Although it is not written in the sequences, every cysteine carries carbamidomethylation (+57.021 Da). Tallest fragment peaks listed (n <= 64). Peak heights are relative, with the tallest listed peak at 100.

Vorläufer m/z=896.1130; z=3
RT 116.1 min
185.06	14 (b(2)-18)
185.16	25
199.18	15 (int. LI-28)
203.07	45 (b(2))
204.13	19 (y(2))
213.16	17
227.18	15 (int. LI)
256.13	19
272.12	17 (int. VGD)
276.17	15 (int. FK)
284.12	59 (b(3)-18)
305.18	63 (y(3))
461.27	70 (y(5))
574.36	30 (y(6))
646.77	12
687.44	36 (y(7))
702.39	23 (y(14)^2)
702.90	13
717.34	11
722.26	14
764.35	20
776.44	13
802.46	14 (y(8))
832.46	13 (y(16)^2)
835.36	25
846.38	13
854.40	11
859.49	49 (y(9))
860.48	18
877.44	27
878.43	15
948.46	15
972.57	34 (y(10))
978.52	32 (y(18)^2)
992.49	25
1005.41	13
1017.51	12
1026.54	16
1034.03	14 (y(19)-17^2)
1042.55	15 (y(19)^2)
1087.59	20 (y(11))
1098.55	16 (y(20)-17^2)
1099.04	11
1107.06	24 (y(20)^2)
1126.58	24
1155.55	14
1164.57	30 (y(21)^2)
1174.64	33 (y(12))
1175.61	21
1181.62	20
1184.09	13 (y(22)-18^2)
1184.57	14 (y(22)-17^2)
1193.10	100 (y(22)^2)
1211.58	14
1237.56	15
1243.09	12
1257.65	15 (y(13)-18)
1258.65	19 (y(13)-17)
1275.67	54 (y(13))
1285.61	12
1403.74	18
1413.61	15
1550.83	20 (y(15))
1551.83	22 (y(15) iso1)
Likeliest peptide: DSVGDEQYEIFKTSDLGDLIGVTGK
Confidence: very likely
Modified residues: none | Formula: C117H184N28O44 | Calculated mass: 2685.3021 Da | Protein: Lysine--tRNA ligase (lysS, A0ABN3ZEX4) | Protein positions: 99-123 | Measured neutral mass: 2685.317 Da

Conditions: Sample from Bacillus atrophaeus ATCC 9372. Conditions of this sample: strain: ATCC 9372; material: spores; extract: SDS-PAGE single band, trypsin digest. The peptides result from digestion with trypsin. The experiment used Q Exactive HF as its mass spectrometer.